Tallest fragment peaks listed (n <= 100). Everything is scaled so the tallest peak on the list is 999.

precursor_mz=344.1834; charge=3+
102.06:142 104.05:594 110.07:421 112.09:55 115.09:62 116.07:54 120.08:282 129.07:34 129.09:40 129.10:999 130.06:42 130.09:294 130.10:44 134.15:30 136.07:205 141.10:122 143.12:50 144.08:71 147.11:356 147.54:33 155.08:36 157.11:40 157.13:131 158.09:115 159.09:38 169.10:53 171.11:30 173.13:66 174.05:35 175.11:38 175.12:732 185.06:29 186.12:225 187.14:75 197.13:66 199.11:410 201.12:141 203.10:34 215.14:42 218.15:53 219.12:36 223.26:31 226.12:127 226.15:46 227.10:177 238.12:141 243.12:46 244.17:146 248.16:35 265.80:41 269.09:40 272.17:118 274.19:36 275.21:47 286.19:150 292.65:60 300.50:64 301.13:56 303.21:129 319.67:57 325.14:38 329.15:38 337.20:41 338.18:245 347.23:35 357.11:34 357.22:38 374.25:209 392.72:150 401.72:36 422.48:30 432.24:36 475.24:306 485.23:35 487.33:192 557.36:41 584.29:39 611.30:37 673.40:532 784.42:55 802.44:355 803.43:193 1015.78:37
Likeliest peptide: MPEGELAKR - high, 99%
Mods: none
Chemical formula: C43H75N13O14S
Theoretical neutral mass: 1029.5277 Da
Intensity explained: 36%
Backbone bonds with an ion: 7 of 8
Protein: Eukaryotic translation initiation factor 5A (tif-51, P38672)
Location: 121-129
Species: Neurospora crassa
Neutral mass: 1029.528 Da
Fragment ions:
* 102.06 = imm E
* 104.05 = imm M
* 112.09 = imm R-NH3
* 157.11 = y1-H2O+
* 158.09 = y1-NH3+
* 175.12 = y1+
* 286.19 = y2-NH3+
* 300.50 = y8+++
* 303.21 = y2+
* 337.20 = y6++
* 338.18 = parent-H2O+++
* 357.22 = y3-NH3+
* 374.25 = y3+
* 392.72 = y7-H2O++
* 401.72 = y7++
* 487.33 = y4+
* 673.40 = y6+
* 784.42 = y7-H2O+
* 802.44 = y7+

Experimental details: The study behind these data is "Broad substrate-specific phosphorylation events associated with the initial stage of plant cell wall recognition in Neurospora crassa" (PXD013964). The sample derives from Neurospora crassa. Recorded for this sample: strain: FGSC 2489; genotype: wild type; medium: Vogel's salts, pre-grown on 2% sucrose; treatment: glucomannodextrins; dose: 2 mM; time: 2 minute. Digestion of the proteins employed trypsin. Spectra were acquired on Q Exactive.